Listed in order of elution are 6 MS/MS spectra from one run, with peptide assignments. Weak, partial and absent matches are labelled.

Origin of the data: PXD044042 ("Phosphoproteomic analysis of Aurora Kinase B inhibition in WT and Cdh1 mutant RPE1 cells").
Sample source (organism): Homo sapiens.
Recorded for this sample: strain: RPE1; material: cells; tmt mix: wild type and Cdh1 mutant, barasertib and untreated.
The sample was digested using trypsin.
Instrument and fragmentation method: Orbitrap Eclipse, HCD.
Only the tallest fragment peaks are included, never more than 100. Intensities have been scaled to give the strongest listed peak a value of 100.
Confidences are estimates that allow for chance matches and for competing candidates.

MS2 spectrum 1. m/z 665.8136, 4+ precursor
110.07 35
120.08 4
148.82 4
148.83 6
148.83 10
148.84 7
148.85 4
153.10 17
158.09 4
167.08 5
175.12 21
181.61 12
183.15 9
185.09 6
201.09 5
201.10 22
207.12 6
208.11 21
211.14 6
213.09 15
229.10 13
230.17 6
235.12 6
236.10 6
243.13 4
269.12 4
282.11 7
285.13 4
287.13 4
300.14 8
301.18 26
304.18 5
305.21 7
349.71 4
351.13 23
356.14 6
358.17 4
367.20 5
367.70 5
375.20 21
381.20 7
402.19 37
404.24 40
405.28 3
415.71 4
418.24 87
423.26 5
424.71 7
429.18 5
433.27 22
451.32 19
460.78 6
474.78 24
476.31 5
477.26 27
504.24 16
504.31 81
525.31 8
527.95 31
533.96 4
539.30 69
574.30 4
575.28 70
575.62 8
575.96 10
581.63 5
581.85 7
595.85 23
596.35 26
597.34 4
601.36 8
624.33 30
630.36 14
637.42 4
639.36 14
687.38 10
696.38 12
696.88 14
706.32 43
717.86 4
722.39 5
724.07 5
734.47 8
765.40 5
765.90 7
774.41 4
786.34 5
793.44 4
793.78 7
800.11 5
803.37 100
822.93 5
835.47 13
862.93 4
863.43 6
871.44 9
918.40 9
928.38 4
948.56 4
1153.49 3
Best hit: [TMTpro]-QAPPHIELSNSS[Phospho]PDPMAEAER (confidence 0.55); or [TMTpro]-QAPPHIELS[Phospho]NSSPDPMAEAER (confidence 0.20); or [TMTpro]-QAPPHIELSNS[Phospho]SPDPMAEAER (confidence 0.20)
Assigned peaks (first sequence): 110.07 [imm H] | 158.09 [y1-NH3] | 175.12 [y1] | 185.09 [PD-CO internal] | 201.09 [AE internal] | 201.10 [PM-CO internal] | 207.12 [PH-CO internal] | 213.09 [PD internal] | 229.10 [PM internal] | 235.12 [PH internal] | 243.13 [IE internal] | 287.13 [y2-NH3] | 300.14 [PMA internal] | 305.21 [intact tag] | 358.17 [y3-NH3] | 375.20 [y3] | 402.19 [y7++] | 405.28 [a1] | 418.24 [b5++] | 429.18 [PMAE internal] | 433.27 [b1] | 474.78 [b6++] | 476.31 [a2] | 504.24 [y4] | 504.31 [b2] | 539.30 [b7++] | 574.30 [PPHIE internal] | 575.28 [y5] | 595.85 [b8++] | 596.35 [b8++ isotope] | 601.36 [b3] | 630.36 [b9-H2O++] | 639.36 [b9++] | 687.38 [b10-H2O++] | 696.38 [b10++] | 696.88 [b10++ isotope] | 706.32 [y6] | 774.41 [b12-H3PO4++] | 786.34 [y7-NH3] | 803.37 [y7] | 822.93 [b13-H3PO4++] | 835.47 [b5] | 918.40 [y8] | 948.56 [b6]

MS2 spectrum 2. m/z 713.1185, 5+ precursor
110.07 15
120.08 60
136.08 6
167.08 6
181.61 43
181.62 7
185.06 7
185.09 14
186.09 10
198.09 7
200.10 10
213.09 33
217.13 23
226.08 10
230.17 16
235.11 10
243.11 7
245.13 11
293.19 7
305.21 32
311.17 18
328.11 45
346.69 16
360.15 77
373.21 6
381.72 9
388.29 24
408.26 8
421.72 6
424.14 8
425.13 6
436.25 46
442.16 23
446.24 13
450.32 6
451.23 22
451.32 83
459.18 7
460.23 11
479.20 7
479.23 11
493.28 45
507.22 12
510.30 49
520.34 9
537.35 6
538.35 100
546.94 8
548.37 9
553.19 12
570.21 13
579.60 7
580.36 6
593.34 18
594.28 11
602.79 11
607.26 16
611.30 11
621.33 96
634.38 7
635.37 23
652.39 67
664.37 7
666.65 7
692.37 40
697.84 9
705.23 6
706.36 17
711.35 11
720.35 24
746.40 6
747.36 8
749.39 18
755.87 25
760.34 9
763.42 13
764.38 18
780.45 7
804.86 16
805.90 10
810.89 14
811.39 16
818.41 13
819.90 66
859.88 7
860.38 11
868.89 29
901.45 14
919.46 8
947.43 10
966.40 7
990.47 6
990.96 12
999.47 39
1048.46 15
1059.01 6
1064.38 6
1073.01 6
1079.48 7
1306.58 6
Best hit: [TMTpro]-MGQAGS[Phospho]TIS[Phospho]NSHAQPFDFPDDNQNSK[TMTpro] (confidence 0.45); or [TMTpro]-MGQAGS[Phospho]TISNS[Phospho]HAQPFDFPDDNQNSK[TMTpro] (confidence 0.35); or [TMTpro]-MGQAGST[Phospho]IS[Phospho]NSHAQPFDFPDDNQNSK[TMTpro] (confidence 0.10); or [TMTpro]-MGQAGST[Phospho]ISNS[Phospho]HAQPFDFPDDNQNSK[TMTpro] (confidence 0.05)
Assigned peaks (first sequence): 110.07 [imm H] | 120.08 [imm F] | 185.09 [PD-CO internal] | 186.09 [GQ internal] | 200.10 [QA internal] | 213.09 [PD internal] | 217.13 [PF-CO internal] | 243.11 [NQ internal] | 245.13 [PF internal] | 305.21 [intact tag] | 328.11 [PDD internal] | 360.15 [PFD internal] | 381.72 [y4-H2O++] | 408.26 [a1] | 436.25 [b1] | 442.16 [PDDN internal] | 451.32 [y1] | 493.28 [b2] | 507.22 [PFDF internal] | 520.34 [y2-H2O] | 538.35 [y2] | 570.21 [PDDNQ internal] | 593.34 [a3] | 602.79 [y8-NH3++] | 611.30 [y8++] | 621.33 [b3] | 634.38 [y3-H2O] | 635.37 [y3-NH3] | 652.39 [y3] | 664.37 [a4] | 692.37 [b4] | 749.39 [b5] | 763.42 [y4-NH3] | 780.45 [y4] | 804.86 [b13-H3PO4++] | 818.41 [b6-H3PO4] | 868.89 [b14-H3PO4++] | 919.46 [b7-H3PO4] | 966.40 [b15++] | 1048.46 [b17-H3PO4++]

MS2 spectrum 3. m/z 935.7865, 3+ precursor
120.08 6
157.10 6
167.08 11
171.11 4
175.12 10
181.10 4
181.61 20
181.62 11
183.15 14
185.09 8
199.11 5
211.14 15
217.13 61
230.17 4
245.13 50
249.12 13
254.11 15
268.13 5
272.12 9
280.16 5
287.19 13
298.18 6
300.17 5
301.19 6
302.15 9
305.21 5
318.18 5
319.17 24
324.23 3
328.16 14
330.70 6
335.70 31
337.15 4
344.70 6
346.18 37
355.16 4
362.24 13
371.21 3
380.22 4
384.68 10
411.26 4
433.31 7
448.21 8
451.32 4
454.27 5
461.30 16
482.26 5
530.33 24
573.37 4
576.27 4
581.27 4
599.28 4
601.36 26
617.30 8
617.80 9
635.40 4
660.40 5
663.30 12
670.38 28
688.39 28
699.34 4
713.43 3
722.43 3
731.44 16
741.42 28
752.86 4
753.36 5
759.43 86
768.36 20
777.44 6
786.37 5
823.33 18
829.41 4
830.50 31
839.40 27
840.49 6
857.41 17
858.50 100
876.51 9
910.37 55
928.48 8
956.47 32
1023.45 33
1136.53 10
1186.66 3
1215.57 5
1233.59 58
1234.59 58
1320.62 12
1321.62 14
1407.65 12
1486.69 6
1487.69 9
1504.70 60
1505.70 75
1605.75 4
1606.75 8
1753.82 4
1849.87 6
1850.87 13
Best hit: [TMTpro]-GVS[Phospho]ASAVPFTPSSPLLSC[Carbamidomethyl]SQEGSR (confidence 0.99)
Mods: a TMTpro tag on the N-terminus, phosphorylation on S3 and carbamidomethylation on C18
Precursor mass error: +0.0 ppm
Explained intensity: 79%
Assigned peaks: 120.08 [imm F] | 157.10 [PS-CO internal] | 167.08 [PS-H2O internal] | 171.11 [AV internal] | 175.12 [y1] | 181.10 [TP-H2O internal] | 183.15 [PL-CO internal] | 185.09 [PS internal] | 199.11 [TP internal] | 211.14 [PL internal] | 217.13 [PF-CO internal] | 245.13 [PF internal] | 249.12 [FT internal] | 254.11 [PSS-H2O internal] | 272.12 [PSS internal] | 280.16 [SPL-H2O internal] | 298.18 [SPL internal] | 302.15 [y3-NH3] | 305.21 [intact tag] | 319.17 [y3] | 324.23 [PLL internal] | 328.16 [PFT-H2O internal] | 346.18 [PFT internal] | 362.24 [b1] | 411.26 [SPLL internal] | 433.31 [a2] | 448.21 [y4] | 461.30 [b2] | 482.26 [PSSPL internal] | 530.33 [b3-H3PO4] | 576.27 [y5] | 601.36 [b4-H3PO4] | 617.30 [y11++] | 617.80 [y11++ isotope] | 663.30 [y6] | 688.39 [b5-H3PO4] | 699.34 [b4] | 752.86 [y14++] | 753.36 [y14++ isotope] | 759.43 [b6-H3PO4] | 768.36 [b5-H2O] | 786.37 [b5] | 823.33 [y7] | 829.41 [a6] | 839.40 [b6-H2O] | 857.41 [b6] | 858.50 [b7-H3PO4] | 910.37 [y8] | 928.48 [a7] | 956.47 [b7] | 1023.45 [y9] | 1136.53 [y10] | 1215.57 [y11-H2O] | 1233.59 [y11] | 1234.59 [y11 isotope] | 1320.62 [y12] | 1321.62 [y12 isotope] | 1407.65 [y13] | 1486.69 [y14-H2O] | 1487.69 [y14-H2O isotope] | 1504.70 [y14] | 1505.70 [y14 isotope] | 1605.75 [y15] | 1849.87 [y17]

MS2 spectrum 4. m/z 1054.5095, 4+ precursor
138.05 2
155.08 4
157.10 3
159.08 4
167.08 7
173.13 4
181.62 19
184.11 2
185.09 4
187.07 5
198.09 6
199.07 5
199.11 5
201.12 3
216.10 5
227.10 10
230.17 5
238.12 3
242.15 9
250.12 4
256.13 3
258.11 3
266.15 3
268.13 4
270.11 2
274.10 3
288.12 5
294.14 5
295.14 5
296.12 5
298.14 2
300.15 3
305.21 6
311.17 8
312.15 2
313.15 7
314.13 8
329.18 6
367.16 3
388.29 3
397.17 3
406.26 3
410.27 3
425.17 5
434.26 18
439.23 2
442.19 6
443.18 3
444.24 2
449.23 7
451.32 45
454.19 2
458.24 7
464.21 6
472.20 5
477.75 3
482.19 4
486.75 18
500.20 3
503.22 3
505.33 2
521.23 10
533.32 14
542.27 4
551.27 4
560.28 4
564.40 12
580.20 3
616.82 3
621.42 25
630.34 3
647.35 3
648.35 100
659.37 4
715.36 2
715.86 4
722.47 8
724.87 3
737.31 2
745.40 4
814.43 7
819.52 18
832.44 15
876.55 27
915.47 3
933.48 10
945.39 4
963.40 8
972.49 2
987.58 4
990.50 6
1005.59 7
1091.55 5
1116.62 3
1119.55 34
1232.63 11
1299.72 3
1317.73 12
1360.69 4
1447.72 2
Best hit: [TMTpro]-EVDPSTGELQSLQMPES[Phospho]EGPSSLDPSQEGPTGLK[TMTpro] (confidence 0.30); or [TMTpro]-EVDPSTGELQSLQMPESEGPSS[Phospho]LDPSQEGPTGLK[TMTpro] (confidence 0.30); or [TMTpro]-EVDPSTGELQSLQMPESEGPS[Phospho]SLDPSQEGPTGLK[TMTpro] (confidence 0.25); or [TMTpro]-EVDPSTGELQS[Phospho]LQMPESEGPSSLDPSQEGPTGLK[TMTpro] (confidence 0.15)
Assigned peaks (first sequence): 155.08 [GP internal] | 157.10 [PS-CO internal] | 159.08 [TG internal] | 167.08 [PS-H2O internal] | 173.13 [SL-CO internal] | 185.09 [PS internal] | 187.07 [GE internal] | 198.09 [QS-H2O internal] | 199.11 [PT internal] | 201.12 [SL internal] | 216.10 [QS internal] | 227.10 [PE internal] | 238.12 [GPT-H2O internal] | 242.15 [LQ internal] | 256.13 [GPT internal] | 258.11 [QE internal] | 270.11 [TGE-H2O internal] | 288.12 [TGE internal] | 295.14 [PSQ-H2O internal] | 300.15 [GEL internal] | 305.21 [intact tag] | 311.17 [LQS-H2O internal] | 312.15 [VDP internal] | 313.15 [PSQ internal] | 329.18 [LQS internal] | 406.26 [a1] | 410.27 [y5++] | 434.26 [b1] | 442.19 [PSQE internal] | 451.32 [y1] | 472.20 [PSTGE internal] | 505.33 [a2] | 533.32 [b2] | 564.40 [y2] | 621.42 [y3] | 630.34 [b3-H2O] | 648.35 [b3] | 659.37 [y10++] | 722.47 [y4] | 745.40 [b4] | 814.43 [b5-H2O] | 819.52 [y5] | 832.44 [b5] | 876.55 [y6] | 915.47 [b6-H2O] | 933.48 [b6] | 972.49 [b7-H2O] | 987.58 [y7-H2O] | 990.50 [b7] | 1005.59 [y7] | 1091.55 [a8] | 1116.62 [y8-NH3] | 1119.55 [b8] | 1232.63 [b9] | 1299.72 [y10-H2O] | 1317.73 [y10] | 1360.69 [b10] | 1447.72 [b11]

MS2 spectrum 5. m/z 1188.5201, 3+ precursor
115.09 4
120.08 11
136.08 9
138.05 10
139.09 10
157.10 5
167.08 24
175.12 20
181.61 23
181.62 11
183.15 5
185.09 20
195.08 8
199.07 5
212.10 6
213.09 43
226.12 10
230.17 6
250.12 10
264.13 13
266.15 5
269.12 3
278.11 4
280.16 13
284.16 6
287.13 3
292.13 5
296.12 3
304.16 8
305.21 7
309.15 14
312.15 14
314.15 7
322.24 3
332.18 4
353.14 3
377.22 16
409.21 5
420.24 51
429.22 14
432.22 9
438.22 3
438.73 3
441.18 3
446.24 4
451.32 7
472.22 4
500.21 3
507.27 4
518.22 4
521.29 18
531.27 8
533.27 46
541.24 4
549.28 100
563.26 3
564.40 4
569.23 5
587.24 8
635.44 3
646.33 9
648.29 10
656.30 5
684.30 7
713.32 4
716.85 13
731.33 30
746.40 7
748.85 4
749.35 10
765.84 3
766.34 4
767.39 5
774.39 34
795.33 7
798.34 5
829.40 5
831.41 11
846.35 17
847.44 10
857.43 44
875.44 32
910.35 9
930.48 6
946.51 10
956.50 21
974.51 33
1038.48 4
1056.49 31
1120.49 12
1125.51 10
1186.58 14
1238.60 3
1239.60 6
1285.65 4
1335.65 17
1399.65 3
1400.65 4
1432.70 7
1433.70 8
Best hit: [TMTpro]-DEPQTVPDVPSFGES[Phospho]PPLS[Phospho]PIDM[Oxidation]DTQER (confidence 0.75); or [TMTpro]-DEPQTVPDVPS[Phospho]FGESPPLS[Phospho]PIDM[Oxidation]DTQER (confidence 0.25)
Assigned peaks (first sequence): 120.08 [imm F] | 157.10 [PS-CO internal] | 167.08 [PS-H2O internal] | 175.12 [y1] | 185.09 [PS internal] | 213.09 [PD internal] | 226.12 [PQ internal] | 266.15 [VPS-H2O internal] | 284.16 [VPS internal] | 287.13 [y2-NH3] | 292.13 [SFG internal] | 304.16 [y2] | 305.21 [intact tag] | 312.15 [VPD internal] | 409.21 [PDVP internal] | 420.24 [b1] | 432.22 [y3] | 518.22 [PSFGE internal] | 521.29 [a2] | 531.27 [b2-H2O] | 533.27 [y4] | 549.28 [b2] | 646.33 [b3] | 648.29 [y5] | 731.33 [y6-CH4SO] | 746.40 [a4] | 748.85 [y13-H3PO4++] | 774.39 [b4] | 795.33 [y6] | 846.35 [y7-CH4SO] | 847.44 [a5] | 857.43 [b5-H2O] | 875.44 [b5] | 910.35 [y7] | 946.51 [a6] | 956.50 [b6-H2O] | 974.51 [b6] | 1056.49 [y9-CH4SO] | 1120.49 [y9] | 1186.58 [b8] | 1285.65 [b9] | 1399.65 [y12-H3PO4] | 1400.65 [y12-H3PO4 isotope]

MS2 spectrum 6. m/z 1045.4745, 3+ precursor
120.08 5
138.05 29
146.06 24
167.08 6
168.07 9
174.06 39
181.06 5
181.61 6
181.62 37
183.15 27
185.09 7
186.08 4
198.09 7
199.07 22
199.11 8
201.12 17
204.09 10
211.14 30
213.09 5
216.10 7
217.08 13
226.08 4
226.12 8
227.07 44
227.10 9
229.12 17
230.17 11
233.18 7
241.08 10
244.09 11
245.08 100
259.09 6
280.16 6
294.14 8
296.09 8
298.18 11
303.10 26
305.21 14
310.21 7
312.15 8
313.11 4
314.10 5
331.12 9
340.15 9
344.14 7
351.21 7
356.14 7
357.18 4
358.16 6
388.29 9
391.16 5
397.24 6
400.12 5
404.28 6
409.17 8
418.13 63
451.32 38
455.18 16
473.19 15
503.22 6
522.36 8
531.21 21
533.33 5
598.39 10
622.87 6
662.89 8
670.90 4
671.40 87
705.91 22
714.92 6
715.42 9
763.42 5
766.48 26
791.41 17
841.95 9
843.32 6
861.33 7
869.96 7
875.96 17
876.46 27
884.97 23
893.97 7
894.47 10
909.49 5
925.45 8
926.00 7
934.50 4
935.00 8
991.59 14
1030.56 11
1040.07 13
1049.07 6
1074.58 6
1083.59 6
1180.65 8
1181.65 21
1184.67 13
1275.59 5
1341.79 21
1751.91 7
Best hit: [Acetyl]-MEDLDQS[Phospho]PLVSSSDS[Phospho]PPRPQPAFK[TMTpro] (confidence 0.45); or [Acetyl]-MEDLDQSPLVSSS[Phospho]DS[Phospho]PPRPQPAFK[TMTpro] (confidence 0.20); or [Acetyl]-MEDLDQSPLVSS[Phospho]SDS[Phospho]PPRPQPAFK[TMTpro] (confidence 0.10); or [Acetyl]-MEDLDQSPLVS[Phospho]SSDS[Phospho]PPRPQPAFK[TMTpro] (confidence 0.10)
Assigned peaks (first sequence): 120.08 [imm F] | 146.06 [a1] | 174.06 [b1] | 303.10 [b2] | 305.21 [intact tag] | 310.21 [PLV internal] | 340.15 [EDL-H2O internal] | 344.14 [DLD internal] | 351.21 [PPR internal] | 357.18 [LDQ internal] | 358.16 [EDL internal] | 397.24 [PLVS internal] | 400.12 [b3-H2O] | 418.13 [b3] | 451.32 [y1] | 473.19 [EDLD internal] | 503.22 [a4] | 531.21 [b4] | 598.39 [y2] | 622.87 [y8++] | 662.89 [y9-NH3++] | 671.40 [y9++] | 705.91 [y10-H3PO4++] | 763.42 [y11-H3PO4++] | 766.48 [y4] | 843.32 [b7-H3PO4] | 893.97 [y14-H3PO4++] | 894.47 [y14-H3PO4++ isotope] | 991.59 [y6] | 1341.79 [y9]